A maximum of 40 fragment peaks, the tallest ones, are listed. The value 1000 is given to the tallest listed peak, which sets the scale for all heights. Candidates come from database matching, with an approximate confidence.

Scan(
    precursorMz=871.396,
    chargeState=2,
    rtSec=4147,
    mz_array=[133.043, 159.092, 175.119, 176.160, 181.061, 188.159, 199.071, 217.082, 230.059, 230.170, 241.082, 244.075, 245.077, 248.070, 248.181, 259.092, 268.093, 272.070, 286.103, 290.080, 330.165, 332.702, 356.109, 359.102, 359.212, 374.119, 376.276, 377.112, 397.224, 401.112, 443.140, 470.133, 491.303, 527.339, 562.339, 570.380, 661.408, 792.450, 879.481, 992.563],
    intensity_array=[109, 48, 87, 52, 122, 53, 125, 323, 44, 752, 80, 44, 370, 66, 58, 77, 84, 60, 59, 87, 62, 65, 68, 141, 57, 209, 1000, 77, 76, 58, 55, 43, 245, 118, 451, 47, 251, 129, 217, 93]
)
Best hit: DEEC(+57.02)SELSMVADK(+229.16), probability 99%
Formula: C67[13C]4H117N16[15N]O29S2 | Calculated mass: 1740.7749 Da | Share of listed intensity explained: 80% | Backbone bonds with an ion: 9 of 12 | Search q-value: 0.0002
Peak identities: Imm-C(cam) at 133.043 | a2 at 217.082 | internal C(+57.02)S-H2O at 230.059 | whole tag at 230.170 | internal EE-H2O at 241.082 | b2 at 245.077 | internal C(+57.02)S at 248.070 | internal EE at 259.092 | internal EC(+57.02)-H2O at 272.070 | internal EC(+57.02) at 290.080 | internal SEL at 330.165 | b3-H2O at 356.109 | internal EC(+57.02)S-H2O at 359.102 | b3 at 374.119 | y1 at 376.276 | internal EC(+57.02)S at 377.112 | y2 at 491.303 | y3 at 562.339 | y4 at 661.408 | y5 at 792.450 | y6 at 879.481 | y7 at 992.563

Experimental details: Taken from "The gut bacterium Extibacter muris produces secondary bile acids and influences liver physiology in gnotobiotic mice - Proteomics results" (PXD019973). Taxon: Mus musculus. Experimental condition: material: liver. Enzyme: trypsin. The spectra were recorded on Q Exactive HF.